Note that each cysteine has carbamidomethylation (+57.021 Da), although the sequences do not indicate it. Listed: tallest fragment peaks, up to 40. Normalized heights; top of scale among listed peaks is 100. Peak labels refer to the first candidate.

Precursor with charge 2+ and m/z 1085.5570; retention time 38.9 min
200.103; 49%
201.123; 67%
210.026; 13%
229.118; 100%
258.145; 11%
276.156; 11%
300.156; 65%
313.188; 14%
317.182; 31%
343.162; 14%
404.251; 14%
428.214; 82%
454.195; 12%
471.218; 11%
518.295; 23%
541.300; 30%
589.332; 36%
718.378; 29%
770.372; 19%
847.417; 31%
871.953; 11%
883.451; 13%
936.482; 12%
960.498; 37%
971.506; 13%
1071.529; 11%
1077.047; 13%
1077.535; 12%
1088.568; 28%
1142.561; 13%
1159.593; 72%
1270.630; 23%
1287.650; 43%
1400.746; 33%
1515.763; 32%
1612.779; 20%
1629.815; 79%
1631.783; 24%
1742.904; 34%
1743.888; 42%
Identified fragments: 276.156 [y2 +EK] | 404.251 [y3 +K] | 518.295 [y4 +N] | 589.332 [y5 +A] | 718.378 [y6 +E] | 847.417 [y7 +E] | 960.498 [y8 +L] | 1088.568 [y9 +Q] | 1159.593 [y10 +A] | 1287.650 [y11 +Q] | 1400.746 [y12 +L] | 1515.763 [y13 +D] | 1629.815 [y14 +N] | 1742.904 [y15 +I] | 871.953 [y15^2] | 971.506 [y17^2 +AQ] | 229.118 [b2 +DL] | 300.156 [b3 +A] | 428.214 [b4 +Q] | 541.300 [b5 +I] | 770.372 [b7 +ND] | 883.451 [b8 +L] | 258.145 [y2-H2O] | 1071.529 [y9-NH3] | 1142.561 [y10-NH3] | 1270.630 [y11-NH3] | 1612.779 [y14-NH3] | 201.123 [a2] | 1077.047 [parent-NH3^2] | 200.103 [int. AQ] | 313.188 [int. LAQ] | 343.162 [int. IND] | 471.218 [int. QIND]
Top candidate: DLAQINDLQAQLEEANKEK
Posterior probability: 0.99
Molecular formula: C91H152N26O35
Theoretical neutral mass: 2169.0913 Da
Precursor mass error: +3.7 ppm
Explained intensity: 88%
Organism: Homo sapiens
Observed mass: 2169.099 Da
Order taken from the database: D1-L2, E18-K19

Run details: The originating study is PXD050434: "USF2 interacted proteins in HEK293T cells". The material is from Homo sapiens. Conditions of this sample: strain: HEK293T; material: cells; genotype: overexpression of GFP-USF2; treatment: GFP-Trap pull-down (bait GFP-USF2); extract: GFP-Trap eluate. The sample was digested using trypsin. Measured on Orbitrap Exploris 240 (HCD).